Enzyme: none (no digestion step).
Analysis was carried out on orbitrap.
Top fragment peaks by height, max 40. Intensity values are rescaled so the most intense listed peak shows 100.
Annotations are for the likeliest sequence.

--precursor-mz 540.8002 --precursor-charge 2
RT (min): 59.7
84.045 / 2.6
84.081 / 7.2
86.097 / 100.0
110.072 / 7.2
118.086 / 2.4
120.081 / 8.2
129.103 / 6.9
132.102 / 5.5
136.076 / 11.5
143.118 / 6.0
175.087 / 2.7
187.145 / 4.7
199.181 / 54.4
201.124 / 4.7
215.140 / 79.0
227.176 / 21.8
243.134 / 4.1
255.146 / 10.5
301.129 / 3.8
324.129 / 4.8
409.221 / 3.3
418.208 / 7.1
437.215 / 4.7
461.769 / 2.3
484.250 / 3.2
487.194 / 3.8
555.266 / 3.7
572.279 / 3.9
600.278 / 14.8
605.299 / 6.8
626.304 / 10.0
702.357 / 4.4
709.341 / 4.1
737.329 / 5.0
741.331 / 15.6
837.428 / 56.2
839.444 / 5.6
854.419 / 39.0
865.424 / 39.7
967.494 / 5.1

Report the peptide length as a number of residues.
Peptide length = 9 residues.

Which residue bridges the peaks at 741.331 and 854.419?
gap=113.088; residue=leucine or isoleucine (L/I); residue mass=113.084

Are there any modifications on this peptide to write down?
Negative.

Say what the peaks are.
y1 118.086; y2 255.146; y3 418.208; y4 555.266; y5 626.304; y6 741.331; y7 854.419; y8 967.494; y8^2 484.250; b2 227.176; a2 199.181; internal-HY 301.129; internal-DAH 324.129; internal-LDAH 437.215; internal-DAHY 487.194; L/I immonium 86.097; H immonium 110.072; Y immonium 136.076

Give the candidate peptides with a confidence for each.
ILLDAHYHV
Probability: 90%
Other possibilities: none

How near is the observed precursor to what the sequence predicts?
The mass error is +8.8 ppm, as the calculated m/z is 540.7955.

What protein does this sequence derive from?
Receptor-interacting serine/threonine-protein kinase 4 (RIPK4, P57078), residues 149 to 157.

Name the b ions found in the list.
b2.